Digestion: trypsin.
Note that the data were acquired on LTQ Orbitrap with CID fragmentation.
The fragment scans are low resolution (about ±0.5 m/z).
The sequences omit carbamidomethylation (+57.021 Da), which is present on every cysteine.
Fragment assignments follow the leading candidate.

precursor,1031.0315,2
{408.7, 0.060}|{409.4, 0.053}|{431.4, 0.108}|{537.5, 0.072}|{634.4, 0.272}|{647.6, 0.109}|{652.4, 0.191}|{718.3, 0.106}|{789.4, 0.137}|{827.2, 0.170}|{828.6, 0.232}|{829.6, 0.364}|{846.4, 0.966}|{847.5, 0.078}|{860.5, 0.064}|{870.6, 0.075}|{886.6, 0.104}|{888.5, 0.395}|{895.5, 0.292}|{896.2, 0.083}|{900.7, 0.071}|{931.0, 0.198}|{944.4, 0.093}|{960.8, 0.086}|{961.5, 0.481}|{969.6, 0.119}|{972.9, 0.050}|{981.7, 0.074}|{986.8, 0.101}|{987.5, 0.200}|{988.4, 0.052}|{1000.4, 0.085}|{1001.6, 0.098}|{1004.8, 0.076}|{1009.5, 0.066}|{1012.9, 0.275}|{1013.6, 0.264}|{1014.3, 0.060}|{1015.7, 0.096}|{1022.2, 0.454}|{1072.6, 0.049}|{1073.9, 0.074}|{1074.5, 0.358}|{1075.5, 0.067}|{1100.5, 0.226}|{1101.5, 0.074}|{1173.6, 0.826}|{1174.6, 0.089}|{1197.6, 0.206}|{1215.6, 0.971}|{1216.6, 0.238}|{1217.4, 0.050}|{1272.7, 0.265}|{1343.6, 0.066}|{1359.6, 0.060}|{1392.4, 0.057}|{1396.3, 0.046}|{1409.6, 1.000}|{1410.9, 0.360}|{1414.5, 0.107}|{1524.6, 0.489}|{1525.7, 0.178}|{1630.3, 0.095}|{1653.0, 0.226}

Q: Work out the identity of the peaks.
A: y4 (431.4), y7 (718.3), y8 (846.4), y9 (961.5), y10 (1074.5), y11 (1173.6), y12 (1272.7), y13 (1409.6), y14 (1524.6), y15 (1653.0), y15²⁺ (827.2), y16²⁺ (895.5), y17²⁺ (931.0), y18²⁺ (981.7), b4 (409.4), b6 (652.4), b7 (789.4), b8 (888.5), b9 (987.5), b10 (1100.5), b11 (1215.6), b12 (1343.6), b13 (1414.5), y16-H2O²⁺ (886.6), b6-H2O (634.4), b8-H2O (870.6), b9-H2O (969.6), b11-H2O (1197.6), a8 (860.5), a10 (1072.6), y9-NH3 or b18²⁺ (944.4), prec-H2O²⁺ (1022.2), y8 iso1 (847.5), b9 iso1 (988.4), y10 iso1 (1075.5), b10 iso1 (1101.5), y11 iso1 (1174.6), b11 iso1 (1216.6), y14 iso1 (1525.7)

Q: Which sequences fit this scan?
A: {"VTAHKDHVVLDQASEAQGR": "99%"}

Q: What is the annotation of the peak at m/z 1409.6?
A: It is y13 at m/z 1409.6: the last 13 residues (HVVLDQASEAQGR), charge 1+.

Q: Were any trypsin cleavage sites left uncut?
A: 1, C-terminal to K5.